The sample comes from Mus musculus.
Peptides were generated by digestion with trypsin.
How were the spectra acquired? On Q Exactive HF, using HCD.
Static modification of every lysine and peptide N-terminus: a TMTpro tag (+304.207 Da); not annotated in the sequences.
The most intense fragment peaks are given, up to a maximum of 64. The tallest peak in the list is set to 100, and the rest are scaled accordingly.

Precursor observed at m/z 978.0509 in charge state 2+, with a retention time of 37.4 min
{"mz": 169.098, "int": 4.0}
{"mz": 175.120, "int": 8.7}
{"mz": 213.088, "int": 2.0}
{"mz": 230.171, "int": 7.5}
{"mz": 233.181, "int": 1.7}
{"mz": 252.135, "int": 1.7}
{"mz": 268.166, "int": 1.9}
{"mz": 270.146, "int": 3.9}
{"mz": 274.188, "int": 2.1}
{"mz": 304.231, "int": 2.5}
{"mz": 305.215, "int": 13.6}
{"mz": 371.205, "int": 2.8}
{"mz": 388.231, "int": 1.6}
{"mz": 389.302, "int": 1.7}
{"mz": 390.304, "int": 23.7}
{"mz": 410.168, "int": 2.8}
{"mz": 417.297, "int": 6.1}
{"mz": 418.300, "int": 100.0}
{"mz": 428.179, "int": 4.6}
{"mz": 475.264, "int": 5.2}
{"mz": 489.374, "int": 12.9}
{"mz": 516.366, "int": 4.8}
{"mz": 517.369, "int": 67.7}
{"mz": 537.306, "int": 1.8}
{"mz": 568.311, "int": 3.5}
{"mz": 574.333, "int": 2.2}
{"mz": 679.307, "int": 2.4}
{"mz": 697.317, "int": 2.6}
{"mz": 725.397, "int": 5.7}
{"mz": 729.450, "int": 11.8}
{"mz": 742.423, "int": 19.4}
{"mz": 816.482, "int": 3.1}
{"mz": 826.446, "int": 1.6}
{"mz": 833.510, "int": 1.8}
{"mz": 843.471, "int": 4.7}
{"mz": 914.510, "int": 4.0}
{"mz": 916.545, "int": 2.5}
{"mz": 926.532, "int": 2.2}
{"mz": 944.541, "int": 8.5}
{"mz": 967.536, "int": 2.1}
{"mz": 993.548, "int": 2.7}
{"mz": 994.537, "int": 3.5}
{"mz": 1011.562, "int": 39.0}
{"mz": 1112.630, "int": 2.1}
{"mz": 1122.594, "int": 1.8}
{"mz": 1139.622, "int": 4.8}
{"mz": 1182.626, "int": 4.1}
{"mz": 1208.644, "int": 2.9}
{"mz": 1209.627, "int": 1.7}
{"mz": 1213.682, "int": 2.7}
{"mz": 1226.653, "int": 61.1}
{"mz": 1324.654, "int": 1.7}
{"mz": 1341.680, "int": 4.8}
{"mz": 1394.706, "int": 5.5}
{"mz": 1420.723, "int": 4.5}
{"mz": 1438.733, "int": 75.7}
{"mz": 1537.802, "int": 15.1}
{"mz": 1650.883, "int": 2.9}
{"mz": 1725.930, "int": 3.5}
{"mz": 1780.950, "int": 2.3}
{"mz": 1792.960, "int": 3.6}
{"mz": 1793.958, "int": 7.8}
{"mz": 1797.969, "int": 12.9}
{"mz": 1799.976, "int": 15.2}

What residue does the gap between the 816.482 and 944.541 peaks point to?
Difference 128.059, in line with glutamine (Q) (residue mass 128.059).

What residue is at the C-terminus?
Residue: arginine (R).

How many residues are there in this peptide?
16 residues in total.

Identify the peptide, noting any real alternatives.
LVPDSQPATPAVSNVR, probability 0.99

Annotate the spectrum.
b1: 418.300
y14: 1438.733
b2: 517.369
y12: 1226.653
y10: 1011.562
a1: 390.304
y7: 742.423
y15: 1537.802
intact tag: 305.215
a2: 489.374
b4: 729.450
y1: 175.120
b6: 944.541
y7-NH3: 725.397
y4: 475.264
y11: 1139.622
y13: 1341.680
y8: 843.471
internal PDSQ: 428.179
y14-H2O: 1420.723
internal PA: 169.098
y9: 914.510
internal PAT: 270.146
internal PAVSNV: 568.311
y10-NH3: 994.537
b5: 816.482
y12-H2O: 1208.644
y3-NH3: 371.205
y10-H2O: 993.548
b9: 1213.682
a6: 916.545
b6-H2O: 926.532
y5: 574.333
b8: 1112.630
y2: 274.188
internal PD: 213.088
internal PAV: 268.166
y11-NH3: 1122.594
internal PATPAV: 537.306
y12-NH3: 1209.627
y13-NH3: 1324.654
internal PAT-H2O: 252.135
y8-NH3: 826.446
y3: 388.231